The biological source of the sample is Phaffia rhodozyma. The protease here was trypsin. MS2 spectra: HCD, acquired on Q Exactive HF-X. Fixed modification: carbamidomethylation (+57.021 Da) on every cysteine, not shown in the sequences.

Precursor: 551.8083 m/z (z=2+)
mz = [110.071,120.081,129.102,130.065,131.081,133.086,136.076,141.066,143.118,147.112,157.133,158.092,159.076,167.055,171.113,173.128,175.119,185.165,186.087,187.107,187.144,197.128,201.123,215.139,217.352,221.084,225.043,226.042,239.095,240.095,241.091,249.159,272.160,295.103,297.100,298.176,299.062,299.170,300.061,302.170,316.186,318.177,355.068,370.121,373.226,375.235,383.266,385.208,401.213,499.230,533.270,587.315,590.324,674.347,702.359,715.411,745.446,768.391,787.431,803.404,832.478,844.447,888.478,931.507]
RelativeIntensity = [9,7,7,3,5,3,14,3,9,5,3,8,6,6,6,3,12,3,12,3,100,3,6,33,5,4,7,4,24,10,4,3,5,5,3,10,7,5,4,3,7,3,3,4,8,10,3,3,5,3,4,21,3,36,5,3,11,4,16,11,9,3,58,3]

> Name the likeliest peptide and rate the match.
TITLSPDTVR
P(correct): 0.99

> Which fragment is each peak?
158.092 y1-NH3 | 173.128 internal LS-CO | 175.119 y1 | 187.144 a2 | 197.128 b2-H2O | 201.123 internal LS | 215.139 b2 | 298.176 b3-H2O | 302.170 internal TLS | 316.186 b3 | 375.235 y3 | 587.315 y5 | 674.347 y6 | 787.431 y7 | 888.478 y8